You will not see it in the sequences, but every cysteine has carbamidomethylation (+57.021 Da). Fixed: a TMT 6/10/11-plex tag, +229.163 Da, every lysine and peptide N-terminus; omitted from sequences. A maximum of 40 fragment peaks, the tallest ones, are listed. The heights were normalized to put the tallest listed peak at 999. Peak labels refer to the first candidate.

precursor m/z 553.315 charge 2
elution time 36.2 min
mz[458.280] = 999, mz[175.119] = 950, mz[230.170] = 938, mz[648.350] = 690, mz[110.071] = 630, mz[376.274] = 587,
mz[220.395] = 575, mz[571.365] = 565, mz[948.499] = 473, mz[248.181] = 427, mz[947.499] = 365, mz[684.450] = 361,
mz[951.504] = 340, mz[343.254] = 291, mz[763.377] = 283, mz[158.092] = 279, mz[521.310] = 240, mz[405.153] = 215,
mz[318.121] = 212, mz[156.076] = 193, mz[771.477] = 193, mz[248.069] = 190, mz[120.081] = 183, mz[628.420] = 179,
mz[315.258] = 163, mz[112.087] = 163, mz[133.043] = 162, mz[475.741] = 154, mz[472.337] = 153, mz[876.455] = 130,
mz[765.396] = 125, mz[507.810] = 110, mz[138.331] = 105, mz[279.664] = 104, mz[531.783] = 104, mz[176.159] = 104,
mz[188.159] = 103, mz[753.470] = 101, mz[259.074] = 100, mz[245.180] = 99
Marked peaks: 175.119 is y_1 +R, 648.350 is y_5, 763.377 is y_6 +D, 343.254 is b_1 +L, 458.280 is b_2 +D, 571.365 is b_3 +L, 684.450 is b_4 +I, 771.477 is b_5 +S, 158.092 is y_1-NH3, 318.121 is y_2-NH3, 405.153 is y_3-NH3, 753.470 is b_5-H2O, 315.258 is a_1, 248.069 is int. SC, 112.087 is imm. R-NH3, 133.043 is imm. C(cam), 230.170 is intact tag
Ranked matches:
1. LDLISCR: 0.99
Modified residues: only the fixed ones | Chemical formula: C44[13C]4H85N12[15N]O14S | Residues whose order the peaks leave open: none

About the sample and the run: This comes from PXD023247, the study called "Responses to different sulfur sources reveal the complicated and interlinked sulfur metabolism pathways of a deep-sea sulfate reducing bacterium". Organism: Oceanidesulfovibrio marinus. Conditions of this sample: run type: fraction series; strain: CS1; material: cells. Digested with trypsin. Mass spectrometer Q Exactive Plus, fragmentation HCD.